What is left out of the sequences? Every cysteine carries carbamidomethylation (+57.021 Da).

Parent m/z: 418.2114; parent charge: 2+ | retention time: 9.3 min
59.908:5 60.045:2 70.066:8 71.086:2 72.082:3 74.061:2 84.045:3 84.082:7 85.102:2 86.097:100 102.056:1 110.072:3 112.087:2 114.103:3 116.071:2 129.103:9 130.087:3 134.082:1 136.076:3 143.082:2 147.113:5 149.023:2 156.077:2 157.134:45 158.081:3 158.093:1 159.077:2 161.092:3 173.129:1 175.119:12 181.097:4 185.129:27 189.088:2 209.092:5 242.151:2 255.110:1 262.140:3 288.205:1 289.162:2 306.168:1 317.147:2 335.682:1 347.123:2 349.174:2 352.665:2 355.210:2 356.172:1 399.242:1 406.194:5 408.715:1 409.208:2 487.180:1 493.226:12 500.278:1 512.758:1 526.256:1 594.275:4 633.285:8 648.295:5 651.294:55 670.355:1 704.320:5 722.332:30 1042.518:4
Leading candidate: LAGTSGSDK
Probability correct: 99%
Other candidates: none close
Modifications: none
Chemical formula: C33H58N10O15
Calculated monoisotopic mass: 834.4083 Da
Precursor error: -0.1 ppm
Bond coverage: 8 of 8
Residues the ladder does not order: none
Ion assignments: y1+ = 147.113 | y2+ = 262.140 | y3+ = 349.174 | y4+ = 406.194 | y5+ = 493.226 | y6+ = 594.275 | y7+ = 651.294 | y8+ = 722.332 | b2+ = 185.129 | b3+ = 242.151 | y1-H2O+ = 129.103 | y1-NH3+ = 130.087 | y7-H2O+ = 633.285 | y7-H2O++ = 317.147 | y8-H2O+ = 704.320 | y8-H2O++ = 352.665 | a2+ = 157.134 | precursor-H2O++ = 409.208 | internal GT = 159.077 | internal TS-CO = 161.092 | internal TS = 189.088 | internal SGSD = 347.123 | Imm-S = 60.045 | Imm-T = 74.061 | Imm-K-NH3 = 84.082 | Imm-L/I = 86.097

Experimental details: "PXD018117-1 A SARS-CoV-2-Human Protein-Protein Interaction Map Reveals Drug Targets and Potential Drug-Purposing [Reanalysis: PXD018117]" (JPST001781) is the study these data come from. Affinity-purification mass spectrometry was used to map physical interactions between 26 SARS-CoV-2 proteins, used as baits, and human host proteins in cultured human cells, to find druggable host factors. Enzyme used for proteolysis: trypsin. Data acquired on Q Exactive Plus.